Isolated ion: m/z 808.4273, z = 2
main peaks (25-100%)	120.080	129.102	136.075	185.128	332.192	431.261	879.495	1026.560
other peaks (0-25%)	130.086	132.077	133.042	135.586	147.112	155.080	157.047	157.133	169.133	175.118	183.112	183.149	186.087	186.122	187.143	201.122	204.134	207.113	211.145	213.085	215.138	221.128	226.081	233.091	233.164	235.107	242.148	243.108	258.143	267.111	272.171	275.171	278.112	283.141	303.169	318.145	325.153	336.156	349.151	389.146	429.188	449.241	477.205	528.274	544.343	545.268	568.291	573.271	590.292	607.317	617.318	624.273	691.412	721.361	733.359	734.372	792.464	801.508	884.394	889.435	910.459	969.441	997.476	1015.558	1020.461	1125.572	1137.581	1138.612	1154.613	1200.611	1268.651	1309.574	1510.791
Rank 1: IAYNQFSTFIVGAGK 0.99
Modified residues: none
Formula: C76H114N18O21
Calculated mass: 1614.8406 Da
Backbone bonds with an ion: 13 of 14
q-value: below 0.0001
Source protein: Peroxisomal multifunctional enzyme type 2 (MEDL_66779, A0A8S3VDI8)
Residues: 446-460
Species: Mytilus edulis
Assigned peaks:
immonium F: 120.080
y(1)-H2O: 129.102
y(1)-NH3: 130.086
immonium Y: 136.075
y(1): 147.112
a(2): 157.133
b(2): 185.128
internal-GAG: 186.087
y(2)-H2O: 186.122
y(2): 204.134
internal-AY-CO: 207.113
internal-AY: 235.107
internal-NQ: 243.108
y(3)-NH3: 258.143
y(3): 275.171
internal-YN: 278.112
internal-FST-H2O: 318.145
y(4): 332.192
internal-FST: 336.156
internal-AYN: 349.151
y(5): 431.261
internal-STFI: 449.241
internal-AYNQ: 477.205
y(6): 544.343
b(5)-NH3: 573.271
b(5): 590.292
y(7): 691.412
y(8): 792.464
y(9): 879.495
y(10): 1026.560
y(11)-NH3: 1137.581
y(11): 1154.613
y(12): 1268.651

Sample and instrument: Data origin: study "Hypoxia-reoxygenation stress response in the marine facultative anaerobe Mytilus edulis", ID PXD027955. Sampled organism(s): Mytilus edulis. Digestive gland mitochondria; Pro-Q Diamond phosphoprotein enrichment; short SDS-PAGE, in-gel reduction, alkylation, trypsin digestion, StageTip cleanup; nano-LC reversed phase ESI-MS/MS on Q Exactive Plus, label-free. Experimental condition: material: digestive gland mitochondria; extract: phosphoprotein enrichment; treatment: normoxic control. Enzymatic digestion was performed using trypsin.